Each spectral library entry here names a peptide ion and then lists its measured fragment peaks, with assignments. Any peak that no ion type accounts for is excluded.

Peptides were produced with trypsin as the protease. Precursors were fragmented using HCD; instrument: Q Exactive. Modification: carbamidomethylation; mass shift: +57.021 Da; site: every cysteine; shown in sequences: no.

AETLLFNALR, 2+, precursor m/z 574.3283
84.045 5 imm. E-H2O
86.097 22 imm. L/I
102.055 13 imm. E
120.081 6 imm. F
158.092 3 y1-NH3
173.092 40 a2
175.119 20 y1
187.144 36 internal TL-CO
197.129 6 internal TL-H2O
201.087 56 b2
213.087 5 internal ET-H2O
215.139 21 internal TL
231.097 1 internal ET
284.124 30 b3-H2O
288.203 7 y2
302.135 37 b3
302.168 2 y5-NH3++
310.212 2 internal TLL-H2O
328.223 4 internal TLL
333.156 3 internal FNA
342.213 1 y3-NH3
359.240 7 y3
367.221 2 y6++
387.224 4 a4
397.207 14 b4-H2O
415.219 6 b4
446.240 2 internal LFNA
456.260 4 y4-NH3
465.280 5 y8-H2O++
473.283 27 y4
510.291 2 b5-H2O
603.322 4 y5-NH3
620.351 96 y5
716.408 3 y6-NH3
733.435 100 y6
846.517 34 y7
947.567 47 y8
Certainty: confident

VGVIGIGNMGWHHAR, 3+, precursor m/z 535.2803
129.102 100 a2
157.097 31 b2
175.119 72 y1
246.156 27 y2
256.166 42 b3
383.217 30 y3
520.275 30 y4
533.242 42 y9++
589.785 23 y10++
618.296 92 y11++
674.837 36 y12++
763.373 39 y6
894.422 14 y7
1065.479 32 y9
Certainty: confident

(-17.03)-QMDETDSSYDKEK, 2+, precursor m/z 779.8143
129.102 38 y1-H2O
130.086 27 y1-NH3
147.113 35 y1
243.079 27 b2
258.144 20 y2-H2O
276.156 27 y2
346.123 21 internal DET
358.106 73 b3
404.250 47 y3
459.154 16 a4
469.137 15 b4-H2O
487.148 38 b4
519.275 36 y4
536.743 43 y9++
570.184 27 b5-H2O
588.197 39 b5
592.254 25 y10-H2O++
601.262 42 y10++
658.779 19 y11++
682.340 23 y5
703.222 13 b6
769.369 43 y6
790.256 16 b7
856.406 100 y7
953.422 9 y8-H2O
971.430 95 y8
1072.477 83 y9
1412.509 17 b12
Certainty: confident